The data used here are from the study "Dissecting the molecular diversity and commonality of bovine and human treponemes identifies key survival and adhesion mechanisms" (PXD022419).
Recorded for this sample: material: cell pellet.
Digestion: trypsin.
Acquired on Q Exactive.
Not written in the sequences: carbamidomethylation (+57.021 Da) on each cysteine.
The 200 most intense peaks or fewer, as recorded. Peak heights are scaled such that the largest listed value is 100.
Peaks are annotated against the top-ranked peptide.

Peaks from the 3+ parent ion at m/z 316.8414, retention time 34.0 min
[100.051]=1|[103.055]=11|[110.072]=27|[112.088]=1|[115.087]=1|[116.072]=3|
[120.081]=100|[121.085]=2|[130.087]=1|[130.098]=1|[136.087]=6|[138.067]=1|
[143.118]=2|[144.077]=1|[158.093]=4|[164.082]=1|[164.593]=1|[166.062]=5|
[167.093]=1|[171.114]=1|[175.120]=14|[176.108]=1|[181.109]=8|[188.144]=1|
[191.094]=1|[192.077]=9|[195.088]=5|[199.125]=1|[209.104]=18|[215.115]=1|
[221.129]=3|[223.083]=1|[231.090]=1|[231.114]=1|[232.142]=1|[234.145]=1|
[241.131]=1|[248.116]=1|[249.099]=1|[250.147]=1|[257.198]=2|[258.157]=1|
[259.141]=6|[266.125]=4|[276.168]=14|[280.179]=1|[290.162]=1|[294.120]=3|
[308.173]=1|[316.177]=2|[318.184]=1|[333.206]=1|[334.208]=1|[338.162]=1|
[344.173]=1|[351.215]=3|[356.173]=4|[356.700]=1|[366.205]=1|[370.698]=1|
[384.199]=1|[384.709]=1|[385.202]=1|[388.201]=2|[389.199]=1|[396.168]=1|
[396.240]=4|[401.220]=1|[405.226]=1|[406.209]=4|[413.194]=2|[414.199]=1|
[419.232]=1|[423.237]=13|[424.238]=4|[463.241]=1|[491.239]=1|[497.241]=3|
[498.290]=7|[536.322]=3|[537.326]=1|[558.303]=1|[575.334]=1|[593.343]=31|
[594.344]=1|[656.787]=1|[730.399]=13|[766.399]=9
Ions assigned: 175.120 y1; 276.168 y2; 423.237 y3; 536.322 y4; 593.343 y5; 730.399 y6; 401.220 y7++; 356.173 b3; 413.194 b4; 158.093 y1-NH3; 258.157 y2-H2O; 259.141 y2-NH3; 405.226 y3-H2O; 406.209 y3-NH3; 575.334 y5-H2O; 356.700 y6-H2O++; 338.162 b3-H2O; 385.202 a4; 143.118 int GI-CO; 167.093 int HG-CO; 171.114 int GI; 181.109 int AH-CO; 195.088 int HG; 209.104 int AH; 266.125 int AHG; 308.173 int HGI; 318.184 int GIF; 419.232 int GIFT; 110.072 immonium H; 112.088 immonium R-NH3; 120.081 immonium F; 121.085 immonium F iso1; 414.199 b4 iso1; 424.238 y3 iso1; 537.326 y4 iso1; 594.344 y5 iso1
Peptide matches:
1) FAHGIFTR, very high
Modified residues: none; Chemical formula: C45H65N13O10; Monoisotopic mass: 947.4977 Da; Precursor mass error: +4.9 ppm; Cleavages seen: 7 of 7; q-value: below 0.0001; From protein: 3-hydroxybutyryl-CoA dehydratase (crt, A0A0B7GTK2); Location: 83-90